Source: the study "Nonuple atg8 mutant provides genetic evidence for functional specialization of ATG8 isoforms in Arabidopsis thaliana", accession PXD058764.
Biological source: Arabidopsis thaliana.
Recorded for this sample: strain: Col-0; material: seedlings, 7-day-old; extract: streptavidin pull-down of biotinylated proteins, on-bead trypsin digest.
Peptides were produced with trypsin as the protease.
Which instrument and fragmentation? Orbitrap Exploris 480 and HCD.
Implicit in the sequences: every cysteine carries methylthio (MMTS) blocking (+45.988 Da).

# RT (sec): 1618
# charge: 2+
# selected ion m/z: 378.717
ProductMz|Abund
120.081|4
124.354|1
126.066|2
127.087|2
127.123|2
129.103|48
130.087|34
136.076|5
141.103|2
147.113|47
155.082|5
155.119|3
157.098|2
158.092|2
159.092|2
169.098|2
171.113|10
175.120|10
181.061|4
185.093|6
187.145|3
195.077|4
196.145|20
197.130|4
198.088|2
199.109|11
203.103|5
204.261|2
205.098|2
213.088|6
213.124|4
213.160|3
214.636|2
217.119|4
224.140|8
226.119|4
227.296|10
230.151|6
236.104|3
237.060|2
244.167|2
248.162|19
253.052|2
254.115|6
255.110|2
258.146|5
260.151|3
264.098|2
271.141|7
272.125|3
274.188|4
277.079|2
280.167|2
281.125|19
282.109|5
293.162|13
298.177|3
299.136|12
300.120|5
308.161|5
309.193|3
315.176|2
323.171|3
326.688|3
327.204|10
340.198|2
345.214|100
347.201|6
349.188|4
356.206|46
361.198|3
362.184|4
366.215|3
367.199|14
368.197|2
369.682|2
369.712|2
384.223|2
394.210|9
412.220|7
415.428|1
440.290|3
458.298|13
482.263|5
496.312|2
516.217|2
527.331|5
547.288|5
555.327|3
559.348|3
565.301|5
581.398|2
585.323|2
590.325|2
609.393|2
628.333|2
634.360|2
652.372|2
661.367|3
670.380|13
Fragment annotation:
y1 +K: 147.11
y2 +P: 244.17
y3 +T: 345.21
y4 +L: 458.30
b2 +SP: 185.09
b3 +N: 299.14
b4 +L: 412.22
y1-H2O: 129.10
y1-NH3: 130.09
y3-H2O: 327.20
y4-H2O: 440.29
y6-NH3: 652.37
y6-NH3++: 326.69
b3-H2O: 281.13
b3-NH3: 282.11
b4-H2O: 394.21
a2: 157.10
a3: 271.14
a4: 384.22
precursor-H2O++: 369.71
Possible identities: {"SPNLTPK": 0.90}
PTMs: none; Formula: C33H57N9O11; Calculated mass: 755.4178 Da; Cleavages seen: 5 of 6; Order taken from the database: S1-P2